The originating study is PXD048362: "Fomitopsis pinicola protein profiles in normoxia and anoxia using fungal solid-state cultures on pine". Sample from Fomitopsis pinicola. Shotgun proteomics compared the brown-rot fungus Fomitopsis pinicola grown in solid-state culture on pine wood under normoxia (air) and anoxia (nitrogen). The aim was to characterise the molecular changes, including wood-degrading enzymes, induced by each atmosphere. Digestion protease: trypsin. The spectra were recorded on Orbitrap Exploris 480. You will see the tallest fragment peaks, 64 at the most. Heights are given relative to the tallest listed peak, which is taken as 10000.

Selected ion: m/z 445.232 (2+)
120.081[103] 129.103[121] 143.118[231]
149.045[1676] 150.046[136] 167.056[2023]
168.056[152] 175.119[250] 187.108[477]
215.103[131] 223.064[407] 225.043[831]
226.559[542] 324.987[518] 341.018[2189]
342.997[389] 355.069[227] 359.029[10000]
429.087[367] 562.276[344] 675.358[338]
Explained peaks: 175.119 (y1 +R) | 562.276 (y5) | 675.358 (y6 +L) | 215.103 (b2 +DV) | 187.108 (a2)
Suggested sequence: DVLGQAMR, 0.90
Explained intensity: 7%; Bonds covered: 3 of 7; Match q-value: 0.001